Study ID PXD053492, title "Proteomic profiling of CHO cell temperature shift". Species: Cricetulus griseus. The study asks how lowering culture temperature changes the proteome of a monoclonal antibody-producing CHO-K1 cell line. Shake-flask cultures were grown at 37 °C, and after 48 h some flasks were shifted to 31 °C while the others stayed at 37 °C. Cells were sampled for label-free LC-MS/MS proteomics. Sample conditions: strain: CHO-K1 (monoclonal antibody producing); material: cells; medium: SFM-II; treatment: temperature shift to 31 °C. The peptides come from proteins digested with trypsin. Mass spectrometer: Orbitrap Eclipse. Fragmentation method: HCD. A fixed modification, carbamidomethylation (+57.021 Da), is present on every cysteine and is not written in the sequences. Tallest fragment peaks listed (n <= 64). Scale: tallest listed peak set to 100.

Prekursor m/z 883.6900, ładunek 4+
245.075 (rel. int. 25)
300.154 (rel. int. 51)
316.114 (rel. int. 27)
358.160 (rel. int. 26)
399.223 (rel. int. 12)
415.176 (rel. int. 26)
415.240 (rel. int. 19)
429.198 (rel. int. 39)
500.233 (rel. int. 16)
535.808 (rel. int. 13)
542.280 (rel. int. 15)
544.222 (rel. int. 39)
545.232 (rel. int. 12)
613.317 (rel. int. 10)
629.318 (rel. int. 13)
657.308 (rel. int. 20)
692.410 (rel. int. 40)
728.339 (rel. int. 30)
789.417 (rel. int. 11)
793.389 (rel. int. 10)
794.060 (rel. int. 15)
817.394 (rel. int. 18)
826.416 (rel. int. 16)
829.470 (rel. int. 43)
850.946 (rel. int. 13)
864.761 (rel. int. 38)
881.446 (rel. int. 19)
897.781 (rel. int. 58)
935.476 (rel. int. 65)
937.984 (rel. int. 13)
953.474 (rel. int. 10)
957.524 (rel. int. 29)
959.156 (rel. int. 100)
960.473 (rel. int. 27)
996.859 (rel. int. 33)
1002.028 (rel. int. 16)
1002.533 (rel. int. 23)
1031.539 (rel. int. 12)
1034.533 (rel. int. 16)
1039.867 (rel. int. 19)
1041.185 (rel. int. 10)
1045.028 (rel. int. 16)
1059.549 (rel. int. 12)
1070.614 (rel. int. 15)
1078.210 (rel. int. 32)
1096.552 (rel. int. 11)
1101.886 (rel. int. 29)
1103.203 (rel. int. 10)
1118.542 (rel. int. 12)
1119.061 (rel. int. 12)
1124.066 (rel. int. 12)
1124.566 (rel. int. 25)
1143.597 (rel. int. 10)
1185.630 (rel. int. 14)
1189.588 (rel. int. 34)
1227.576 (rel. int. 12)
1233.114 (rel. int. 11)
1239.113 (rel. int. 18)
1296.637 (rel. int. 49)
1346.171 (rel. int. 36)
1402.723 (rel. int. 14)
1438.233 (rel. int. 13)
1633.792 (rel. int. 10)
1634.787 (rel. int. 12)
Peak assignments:
959.156: y25 3+
935.476: y24 3+
897.781: y23 3+
300.154: b3
1296.637: y22 2+
829.470: y7
692.410: y6
429.198: LADE internal
544.222: b5
864.761: y22 3+
1346.171: y23 2+
1189.588: y20 2+
996.859: y26 3+
1078.210: y28 3+
728.339: b7
957.524: y8
1101.886: y29 3+
316.114: ADE internal
358.160: DEL internal
415.176: b4
245.075: DE internal
1124.566: y19 2+ isotope
1002.533: y17 2+ isotope
657.308: b6
881.446: y15 2+
415.240: y7 2+
1039.867: y27 3+
1239.113: y21 2+
817.394: y14 2+
1002.028: y17 2+
826.416: y21 3+
1070.614: y9
1402.723: y24 2+
1185.630: y10
937.984: y16 2+
1438.233: y25 2+
535.808: y9 2+
629.318: a6
1059.549: y18 2+
1124.066: y19 2+
399.223: ALVD internal
1634.787: y14 isotope
1633.792: y14
793.389: y20 3+
Peptide: DLADELALVDVMEDKLKGEMMDLQHGSLFLR
Match confidence: 99%
Calculated mass: 3530.7459 Da | Precursor mass error: -4.2 ppm | Intensity explained: 82% | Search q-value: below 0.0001